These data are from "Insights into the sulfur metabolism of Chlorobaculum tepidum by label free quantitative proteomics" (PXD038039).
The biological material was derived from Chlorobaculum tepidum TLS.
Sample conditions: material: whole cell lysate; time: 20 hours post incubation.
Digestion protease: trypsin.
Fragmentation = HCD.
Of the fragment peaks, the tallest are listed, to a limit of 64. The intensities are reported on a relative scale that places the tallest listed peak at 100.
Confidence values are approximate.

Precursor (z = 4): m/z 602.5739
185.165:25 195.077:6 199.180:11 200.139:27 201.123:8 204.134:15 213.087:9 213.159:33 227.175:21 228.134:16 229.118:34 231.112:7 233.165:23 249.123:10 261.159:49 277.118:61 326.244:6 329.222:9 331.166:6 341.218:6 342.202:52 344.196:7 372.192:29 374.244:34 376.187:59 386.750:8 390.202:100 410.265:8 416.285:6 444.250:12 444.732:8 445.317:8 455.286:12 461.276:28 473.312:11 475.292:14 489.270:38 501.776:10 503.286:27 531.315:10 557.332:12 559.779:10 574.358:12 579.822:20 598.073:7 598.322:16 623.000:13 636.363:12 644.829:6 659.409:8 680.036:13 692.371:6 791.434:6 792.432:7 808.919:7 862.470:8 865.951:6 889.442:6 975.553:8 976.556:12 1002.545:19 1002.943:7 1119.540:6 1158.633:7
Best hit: QELGIHLDTELGVDDLKDLVGK (prob. 90%)
Mods: none | Molecular formula: C105H175N27O37 | Matched intensity: 19% | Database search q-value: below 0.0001 | Organism: Chlorobaculum tepidum | Neutral mass: 2406.266 Da | Order taken from the database: Q1-I5, H6-L7, D8-E10, G12-V13, L19-V20, G21-K22
Fragment matches:
185.165 25 none
195.077 6 none
199.180 11 none
200.139 27 none
201.123 8 none
204.134 15 y2
213.087 9 none
213.159 33 none
227.175 21 none
228.134 16 none
229.118 34 none
231.112 7 none
233.165 23 none
249.123 10 none
261.159 49 none
277.118 61 none
326.244 6 none
329.222 9 none
331.166 6 b6-NH3++
341.218 6 none
342.202 52 none
344.196 7 none
372.192 29 none
374.244 34 none
376.187 59 none
386.750 8 y7++
390.202 100 none
410.265 8 none
416.285 6 y4
444.250 12 none
444.732 8 b8-H2O++
445.317 8 none
455.286 12 none
461.276 28 none
473.312 11 none
475.292 14 none
489.270 38 none
501.776 10 y9++
503.286 27 none
531.315 10 y5
557.332 12 none
559.779 10 b10-H2O++
574.358 12 none
579.822 20 y11++
598.073 7 precursor-H2O++++
598.322 16 precursor-NH3++++
623.000 13 y17+++
636.363 12 y12++
644.829 6 b12-H2O++
659.409 8 y6
680.036 13 none
692.371 6 y13-NH3++
791.434 6 b7
792.432 7 none
808.919 7 y15++
862.470 8 none
865.951 6 none
889.442 6 b8-NH3
975.553 8 none
976.556 12 none
1002.545 19 y9
1002.943 7 none
1119.540 6 b10-NH3
1158.633 7 y11